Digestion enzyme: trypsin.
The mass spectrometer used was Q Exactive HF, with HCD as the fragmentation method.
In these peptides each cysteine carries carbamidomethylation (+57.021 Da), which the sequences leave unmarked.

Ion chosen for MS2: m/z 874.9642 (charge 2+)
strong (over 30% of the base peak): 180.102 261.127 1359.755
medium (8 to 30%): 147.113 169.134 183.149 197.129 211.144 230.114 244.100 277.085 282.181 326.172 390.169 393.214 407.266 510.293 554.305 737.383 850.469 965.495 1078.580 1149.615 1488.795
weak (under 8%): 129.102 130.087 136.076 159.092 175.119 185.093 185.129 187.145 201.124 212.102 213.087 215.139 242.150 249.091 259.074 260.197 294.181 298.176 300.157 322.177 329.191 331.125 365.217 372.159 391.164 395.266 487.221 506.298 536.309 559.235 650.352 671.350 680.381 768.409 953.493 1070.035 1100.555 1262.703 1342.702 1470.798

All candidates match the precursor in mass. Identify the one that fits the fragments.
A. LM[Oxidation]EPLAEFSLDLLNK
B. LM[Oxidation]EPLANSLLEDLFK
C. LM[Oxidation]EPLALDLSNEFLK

Answer: C (LM[Oxidation]EPLALDLSNEFLK).

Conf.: 99%
Assignments: 147.11 is y1, 260.20 is y2, 407.27 is y3, 536.31 is y4, 650.35 is y5, 737.38 is y6, 850.47 is y7, 965.50 is y8, 1078.58 is y9, 1149.62 is y10, 1262.70 is y11, 1359.76 is y12, 680.38 is y12^2, 1488.80 is y13, 261.13 is b2, 390.17 is b3, 487.22 is b4, 671.35 is b6, 129.10 is y1-H2O, 130.09 is y1-NH3, 1470.80 is y13-H2O, 197.13 is b2-CH4SO, 326.17 is b3-CH4SO, 372.16 is b3-H2O, 183.15 is internal-PL-CO, 185.13 is internal-LA, 201.12 is internal-LS, 211.14 is internal-PL, 249.09 is internal-M[Oxidation]E-CO, 259.07 is internal-M[Oxidation]E-H2O, 277.09 is internal-M[Oxidation]E, 282.18 is internal-PLA, 300.16 is internal-ALD, 331.13 is internal-SNE, 391.16 is internal-NEF, 395.27 is internal-PLAL, 510.29 is internal-PLALD